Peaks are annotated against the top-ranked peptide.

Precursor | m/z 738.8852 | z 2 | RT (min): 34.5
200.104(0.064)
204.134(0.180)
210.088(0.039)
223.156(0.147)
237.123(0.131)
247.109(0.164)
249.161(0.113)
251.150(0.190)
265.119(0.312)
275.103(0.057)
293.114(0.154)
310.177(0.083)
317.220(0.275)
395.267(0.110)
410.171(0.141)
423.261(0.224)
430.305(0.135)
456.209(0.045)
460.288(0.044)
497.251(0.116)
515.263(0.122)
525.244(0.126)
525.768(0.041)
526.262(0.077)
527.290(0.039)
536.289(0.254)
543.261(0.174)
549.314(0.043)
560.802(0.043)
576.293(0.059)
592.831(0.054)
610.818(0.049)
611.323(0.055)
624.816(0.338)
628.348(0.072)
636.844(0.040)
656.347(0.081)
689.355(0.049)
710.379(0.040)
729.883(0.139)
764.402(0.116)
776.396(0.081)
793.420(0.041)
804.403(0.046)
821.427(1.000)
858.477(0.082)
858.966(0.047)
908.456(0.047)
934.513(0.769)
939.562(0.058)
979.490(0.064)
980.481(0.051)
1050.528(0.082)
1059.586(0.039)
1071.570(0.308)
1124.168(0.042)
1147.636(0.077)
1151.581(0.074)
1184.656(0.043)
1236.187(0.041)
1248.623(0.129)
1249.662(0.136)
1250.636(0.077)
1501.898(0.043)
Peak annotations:
- 549.314: y(4)
- 764.402: y(6) +SQ
- 821.427: y(7) +G
- 934.513: y(8) +L
- 1071.570: y(9) +H
- 536.289: y(9)++
- 1184.656: y(10) +L
- 592.831: y(10)++
- 293.114: b(2) +EY
- 543.261: b(4) +LH
- 656.347: b(5) +L
- 804.403: y(7)-NH3
- 527.290: y(9)-H2O++
- 275.103: b(2)-H2O
- 525.244: b(4)-H2O
- 265.119: a(2)
- 515.263: a(4)
- 628.348: a(5)
- 729.883: precursor-H2O++
- 223.156: internal LH-CO
- 251.150: internal LH
Likeliest peptide: EYLHLGSQFQVR - high
Chemical formula: C67H101N19O19 | Monoisotopic mass: 1475.7521 Da | Precursor mass error: +2.5 ppm | Explained intensity: 52% | From protein: Carboxylic ester hydrolase (LOC113514898, A0ABM3MDP7) | Location: 535-546 | Species: Galleria mellonella | Neutral mass: 1475.756 Da

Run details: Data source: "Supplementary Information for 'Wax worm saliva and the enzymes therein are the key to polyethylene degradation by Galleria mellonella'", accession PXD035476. The origin of the sample is Galleria mellonella. Sample details: material: saliva; time: larva; medium: beeswax. For digestion, trypsin was used. Spectra were acquired on Q Exactive HF.